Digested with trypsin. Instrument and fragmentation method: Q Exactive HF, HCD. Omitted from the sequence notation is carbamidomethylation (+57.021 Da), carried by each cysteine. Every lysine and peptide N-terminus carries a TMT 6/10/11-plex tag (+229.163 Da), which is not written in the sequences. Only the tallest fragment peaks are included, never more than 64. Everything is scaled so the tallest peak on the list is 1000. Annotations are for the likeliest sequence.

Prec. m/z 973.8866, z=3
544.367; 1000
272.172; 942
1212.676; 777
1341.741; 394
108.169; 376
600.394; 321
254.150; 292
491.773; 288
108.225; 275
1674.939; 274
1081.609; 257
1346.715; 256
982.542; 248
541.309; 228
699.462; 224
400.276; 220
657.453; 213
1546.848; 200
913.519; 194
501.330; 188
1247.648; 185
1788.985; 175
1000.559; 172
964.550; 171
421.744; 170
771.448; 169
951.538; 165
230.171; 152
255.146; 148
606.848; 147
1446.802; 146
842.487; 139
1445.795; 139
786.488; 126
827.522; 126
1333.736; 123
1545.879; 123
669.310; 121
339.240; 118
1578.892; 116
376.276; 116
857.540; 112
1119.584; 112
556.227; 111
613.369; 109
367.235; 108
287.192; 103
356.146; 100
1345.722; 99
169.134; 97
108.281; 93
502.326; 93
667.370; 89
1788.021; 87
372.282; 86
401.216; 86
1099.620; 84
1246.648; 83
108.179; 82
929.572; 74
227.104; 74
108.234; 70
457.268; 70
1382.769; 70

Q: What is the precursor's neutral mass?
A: The neutral mass is 2918.638 Da, from (m/z − 1.00728) × 3.

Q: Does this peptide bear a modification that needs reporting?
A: No, none.

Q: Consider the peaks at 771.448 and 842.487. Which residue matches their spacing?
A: The gap comes to 71.039. The residue that fits is alanine (A), residue mass 71.037.

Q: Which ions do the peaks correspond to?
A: y1 +K = 376.28, y3 +PA = 544.37, y4 +L = 657.45, y5 +E = 786.49, y6 +A = 857.54, y9 +PEE = 1212.68, y9 2+ = 606.85, y11 +GL = 1382.77, y13 +PV = 1578.89, b5 = 771.45, b6 +A = 842.49, b7 +A = 913.52, b8 +S = 1000.56, b9 +V = 1099.62, b11 +LE = 1341.74, y16-H2O 2+ = 951.54, b8-H2O = 982.54, b9-H2O = 1081.61, internal PVG = 254.15, internal PEE = 356.15, internal PVGL = 367.24, internal PEEAE = 556.23, internal PEEAEL = 669.31, tag ion = 230.17

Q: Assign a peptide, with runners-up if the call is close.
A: EVLAEAASVLEPVGLPEEAELPAK
How sure: 0.99
Other possibilities: none found
Apparently also in the isolation window: GLTVVQTFQELVEPR/2 at m/z 973.05, with y2 = 272.17, b2 = 400.28, y3 = 401.22, b4 = 600.39, y5 = 613.37, b5 = 699.46, b6 = 827.52, y10 = 1246.65